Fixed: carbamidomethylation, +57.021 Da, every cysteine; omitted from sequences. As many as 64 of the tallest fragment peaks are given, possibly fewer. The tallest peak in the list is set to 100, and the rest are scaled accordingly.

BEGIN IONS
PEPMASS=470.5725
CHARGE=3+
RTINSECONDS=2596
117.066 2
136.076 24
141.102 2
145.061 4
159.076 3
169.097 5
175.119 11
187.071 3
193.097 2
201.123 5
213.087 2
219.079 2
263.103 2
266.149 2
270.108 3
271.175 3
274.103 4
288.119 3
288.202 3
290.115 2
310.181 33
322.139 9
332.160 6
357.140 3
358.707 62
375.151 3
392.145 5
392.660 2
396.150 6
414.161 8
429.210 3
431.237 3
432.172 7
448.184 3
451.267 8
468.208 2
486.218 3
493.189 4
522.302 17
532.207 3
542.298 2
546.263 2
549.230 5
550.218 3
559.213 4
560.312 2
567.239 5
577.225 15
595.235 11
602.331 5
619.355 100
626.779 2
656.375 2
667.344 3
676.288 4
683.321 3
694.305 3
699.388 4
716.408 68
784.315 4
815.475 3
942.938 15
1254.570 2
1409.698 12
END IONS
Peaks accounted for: 175.119 [y1+ +R], 288.202 [y2+ +L], 451.267 [y3+ +Y], 522.302 [y4+ +A], 619.355 [y5+ +P], 310.181 [y5++], 716.408 [y6+ +P], 358.707 [y6++], 815.475 [y7+ +V], 145.061 [b2+ +SG], 274.103 [b3+ +E], 375.151 [b4+ +T], 432.172 [b5+ +G], 595.235 [b6+ +Y], 694.305 [b7+ +V], 271.175 [y2-NH3+], 602.331 [y5-NH3+], 699.388 [y6-NH3+], 357.140 [b4-H2O+], 414.161 [b5-H2O+], 577.225 [b6-H2O+], 676.288 [b7-H2O+], 117.066 [a2+], 567.239 [a6+], 1409.698 [parent+], 141.102 [int PA-CO], 159.076 [int TG], 169.097 [int PA], 187.071 [int GE], 266.149 [int PPA], 270.108 [int GET-H2O], 288.119 [int GET], 322.139 [int TGY], 332.160 [int PAY], 429.210 [int PPAY], 542.298 [int PPAYL], 136.076 [immonium Y]
Interpretation: SGETGYVPPAYLR (99%)
Mods: none; Elemental formula: C64H96N16O20; Monoisotopic mass: 1408.6987 Da; Mass error: -2.1 ppm; Intensity explained: 83%; Bonds covered: 11 of 12; Neutral mass: 1408.696 Da

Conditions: The sample derives from Homo sapiens. The peptides come from proteins digested with trypsin. Peptide fragmentation: HCD.